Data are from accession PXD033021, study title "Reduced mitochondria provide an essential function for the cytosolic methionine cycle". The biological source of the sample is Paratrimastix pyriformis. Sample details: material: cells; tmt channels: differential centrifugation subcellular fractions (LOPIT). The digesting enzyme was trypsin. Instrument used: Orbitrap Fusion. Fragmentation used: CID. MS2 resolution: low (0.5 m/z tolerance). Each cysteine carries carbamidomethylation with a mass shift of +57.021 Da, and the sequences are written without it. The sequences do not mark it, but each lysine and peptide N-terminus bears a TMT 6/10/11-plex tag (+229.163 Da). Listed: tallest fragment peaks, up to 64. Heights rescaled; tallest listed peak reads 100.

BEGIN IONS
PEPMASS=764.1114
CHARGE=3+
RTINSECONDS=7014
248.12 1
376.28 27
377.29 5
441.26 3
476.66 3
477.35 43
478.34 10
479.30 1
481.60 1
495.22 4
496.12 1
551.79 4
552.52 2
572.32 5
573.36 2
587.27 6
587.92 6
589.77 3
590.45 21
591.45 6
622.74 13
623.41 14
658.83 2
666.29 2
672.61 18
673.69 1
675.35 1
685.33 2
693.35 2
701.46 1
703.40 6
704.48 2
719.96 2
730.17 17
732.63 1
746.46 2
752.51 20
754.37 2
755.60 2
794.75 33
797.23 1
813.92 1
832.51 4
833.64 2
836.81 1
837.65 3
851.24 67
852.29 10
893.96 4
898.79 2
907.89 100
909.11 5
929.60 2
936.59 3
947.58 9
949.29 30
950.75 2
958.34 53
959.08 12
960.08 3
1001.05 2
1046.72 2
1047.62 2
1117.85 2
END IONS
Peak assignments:
y1: 376.28
y1+i: 377.29
y2: 477.35
y2+i: 478.34
b8^2: 551.79
y3-18: 572.32
y3-18+i: 573.36
b9^2: 587.27
y3: 590.45
y3+i: 591.45
b10^2: 622.74
b11^2: 672.61
y4: 703.40
y4+i: 704.48
b12^2: 730.17
b13^2: 794.75
y5: 832.51
y5+i: 833.64
b14^2: 851.24
b15^2: 907.89
y6-18: 929.60
y6: 947.58
b16-18^2: 949.29
b16^2: 958.34
y7: 1046.72
Interpretation: HQPTPAQLAAVDELLTK (high, 99%)
Mods: only the fixed ones
Calculated monoisotopic mass: 2289.3098 Da
Precursor mass error: +1.1 ppm
Matched intensity: 79%
Bond coverage: 9 of 16
Protein's organism: Paratrimastix pyriformis
Measured neutral mass: 2289.312 Da
Order taken from the database: H1-L8